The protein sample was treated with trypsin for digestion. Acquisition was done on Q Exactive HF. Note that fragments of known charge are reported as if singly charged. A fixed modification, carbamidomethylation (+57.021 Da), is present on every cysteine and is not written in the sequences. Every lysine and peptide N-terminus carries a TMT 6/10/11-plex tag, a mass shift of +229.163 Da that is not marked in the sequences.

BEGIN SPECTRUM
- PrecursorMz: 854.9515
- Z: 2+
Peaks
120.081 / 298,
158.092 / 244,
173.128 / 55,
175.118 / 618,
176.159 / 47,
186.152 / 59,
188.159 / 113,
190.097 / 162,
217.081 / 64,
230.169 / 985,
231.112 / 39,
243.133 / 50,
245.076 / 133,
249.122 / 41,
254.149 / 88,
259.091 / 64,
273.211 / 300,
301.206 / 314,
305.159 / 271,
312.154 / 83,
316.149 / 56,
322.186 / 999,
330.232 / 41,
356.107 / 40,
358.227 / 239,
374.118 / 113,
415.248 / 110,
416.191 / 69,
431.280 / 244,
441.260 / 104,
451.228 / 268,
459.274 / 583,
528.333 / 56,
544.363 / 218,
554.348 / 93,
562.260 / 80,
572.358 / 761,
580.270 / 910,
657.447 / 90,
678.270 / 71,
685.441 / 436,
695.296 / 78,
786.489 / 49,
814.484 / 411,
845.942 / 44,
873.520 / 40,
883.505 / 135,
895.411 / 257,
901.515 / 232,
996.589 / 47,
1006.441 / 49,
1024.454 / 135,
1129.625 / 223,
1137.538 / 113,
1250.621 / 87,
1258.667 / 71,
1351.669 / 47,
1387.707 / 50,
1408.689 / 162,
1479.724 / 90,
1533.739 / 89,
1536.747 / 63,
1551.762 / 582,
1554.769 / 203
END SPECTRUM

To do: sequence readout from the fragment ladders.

The precursor's neutral mass is 1707.888 Da, given m/z 854.9515 and charge 2+.

Here is the y series, read from the C-terminus and starting from water plus a proton (19.018):
y1 175.118: +156.100 = R
y2 322.186: +147.068 = F
y3 451.228: +129.042 = E
y4 580.270: +129.042 = E
y5 695.296: +115.026 = D
y7 895.411: +200.115 = a gap that may be L/I + S, or T + V (this step gives no order)
y8 1024.454: +129.043 = E
y9 1137.538: +113.084 = L/I
y10 1250.621: +113.083 = L/I
y11 1351.669: +101.048 = T
y12 1408.689: +57.020 = G
Interval from the last y ion to the full peptide (MH+): 300.21 = A with the terminal +229.16

b ions: N-terminus first, starting mass one proton (1.007):
b1 301.206: +300.199 = A with the terminal +229.16
b2 358.227: +57.021 = G
b3 459.274: +101.047 = T
b4 572.358: +113.084 = L/I
b5 685.441: +113.083 = L/I
b6 814.484: +129.043 = E
b7 901.515: +87.031 = S
b9 1129.625: +228.110 = a gap that may be D + L/I, or E + V, or M + P (this step gives no order)
b10 1258.667: +129.042 = E
b11 1387.707: +129.040 = E
From the end of the b ladder to the whole peptide (MH+, less water): 303.18 = a gap that may be F + R (this step gives no order)

Joining the ladders at b 901.515 and y 695.296: 113.09 = L/I

The peptide matched here is AGTLIESIDEEFR; its mass is calculated as 1707.888 Da. Note that the steps do not separate L from I.

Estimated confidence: 99%
Assigned peaks: 120.081 F immonium | 158.092 y1-NH3 | 175.118 y1 | 217.081 internal ES | 230.169 tag ion | 243.133 internal IE | 245.076 internal DE | 259.091 internal EE | 273.211 a1 | 301.206 b1 | 305.159 y2-NH3 | 316.149 internal SID | 322.186 y2 | 330.232 a2 | 356.107 internal DEE-H2O | 358.227 b2 | 374.118 internal DEE | 431.280 a3 | 441.260 b3-H2O | 451.228 y3 | 459.274 b3 | 544.363 a4 | 554.348 b4-H2O | 562.260 y4-H2O | 572.358 b4 | 580.270 y4 | 657.447 a5 | 678.270 y5-NH3 | 685.441 b5 | 695.296 y5 | 786.489 a6 | 814.484 b6 | 845.942 precursor-H2O++ | 873.520 a7 | 883.505 b7-H2O | 895.411 y7 | 901.515 b7 | 996.589 b8-H2O | 1006.441 y8-H2O | 1024.454 y8 | 1129.625 b9 | 1137.538 y9 | 1250.621 y10 | 1258.667 b10 | 1351.669 y11 | 1387.707 b11 | 1408.689 y12